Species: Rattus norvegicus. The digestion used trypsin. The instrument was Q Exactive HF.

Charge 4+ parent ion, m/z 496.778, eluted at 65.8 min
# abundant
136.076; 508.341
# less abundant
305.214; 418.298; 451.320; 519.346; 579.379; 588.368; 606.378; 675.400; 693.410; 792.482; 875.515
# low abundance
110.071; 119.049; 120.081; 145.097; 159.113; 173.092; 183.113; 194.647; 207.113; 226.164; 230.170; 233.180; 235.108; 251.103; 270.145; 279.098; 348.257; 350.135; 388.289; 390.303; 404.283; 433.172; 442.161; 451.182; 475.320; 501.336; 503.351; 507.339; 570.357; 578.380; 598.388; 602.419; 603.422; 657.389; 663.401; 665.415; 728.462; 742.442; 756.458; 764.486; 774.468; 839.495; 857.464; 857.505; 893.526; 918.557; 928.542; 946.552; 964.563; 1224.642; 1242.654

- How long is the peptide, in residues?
  13 residues in total.

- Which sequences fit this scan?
  [+304.2071]-LTSSVTAYDYAGK[+304.2071]
Match confidence: 0.99

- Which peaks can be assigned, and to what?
  imm. Y at 136.076 | int. TA-CO at 145.097 | int. TA at 173.092 | int. AY-CO at 207.113 | y1^2+ at 226.164 | int. AY at 235.108 | int. YD-CO at 251.103 | int. YD at 279.098 | tag ion at 305.214 | int. AYD at 350.135 | a1 at 390.303 | b1 at 418.298 | int. YDY at 442.161 | int. TAYD at 451.182 | y1 at 451.320 | b2-H2O at 501.336 | y2 at 508.341 | b2 at 519.346 | a3 at 578.380 | y3 at 579.379 | b3-H2O at 588.368 | b3 at 606.378 | a4 at 665.415 | b4-H2O at 675.400 | b4 at 693.410 | y4 at 742.442 | a5 at 764.486 | b5-H2O at 774.468 | b5 at 792.482 | y5 at 857.464 | b6-H2O at 875.515 | b6 at 893.526 | b7-H2O at 946.552 | b7 at 964.563 | b9-H2O at 1224.642 | b9 at 1242.654